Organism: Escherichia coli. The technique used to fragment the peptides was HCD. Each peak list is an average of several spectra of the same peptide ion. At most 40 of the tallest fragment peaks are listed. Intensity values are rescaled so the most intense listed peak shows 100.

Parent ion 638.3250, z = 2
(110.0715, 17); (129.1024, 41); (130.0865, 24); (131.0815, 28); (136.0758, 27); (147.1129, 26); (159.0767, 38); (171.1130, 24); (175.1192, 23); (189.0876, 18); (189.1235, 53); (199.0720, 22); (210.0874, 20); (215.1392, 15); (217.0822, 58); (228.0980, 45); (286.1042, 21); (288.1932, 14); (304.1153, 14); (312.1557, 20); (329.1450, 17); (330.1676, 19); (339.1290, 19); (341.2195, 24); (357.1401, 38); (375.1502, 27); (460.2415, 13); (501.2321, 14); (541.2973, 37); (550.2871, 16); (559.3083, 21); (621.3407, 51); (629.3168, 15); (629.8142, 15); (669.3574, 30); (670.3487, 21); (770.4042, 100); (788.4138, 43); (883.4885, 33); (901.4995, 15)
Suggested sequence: ASSELTQAEAVK[+42.0106]
Conf.: almost certain
PTMs: acetylation on K12
Chemical formula: C53H90N14O22
Calculated monoisotopic mass: 1274.6354 Da
Intensity explained: 73%
Bonds covered: 6 of 11
Residues whose order the peaks leave open: A1-S2, S3-E4, T6-Q7, A8-A10
Identified fragments:
m/z 770.4042: y7-H2O
m/z 217.0822: int(SE)
m/z 189.1235: y1
m/z 228.0980: b3-H2O
m/z 788.4138: y7
m/z 357.1401: b4-H2O
m/z 159.0767: b2
m/z 541.2973: y5-H2O
m/z 883.4885: y8-H2O
m/z 669.3574: y6-H2O
m/z 131.0815: a2
m/z 375.1502: b4
m/z 341.2195: y3-H2O
m/z 171.1130: y1-H2O
m/z 199.0720: int(SE-H2O)
m/z 559.3083: y5
m/z 286.1042: int(SSE-H2O)
m/z 312.1557: int(SEL-H2O)
m/z 330.1676: int(SEL)
m/z 189.0876: int(SE-CO)
m/z 329.1450: int(QAE)
m/z 550.2871: y10-H2O++
m/z 215.1392: int(LT)
m/z 901.4995: y8
m/z 629.8142: parent-NH3++
m/z 629.3168: parent-H2O++
m/z 304.1153: int(SSE)
m/z 288.1932: y2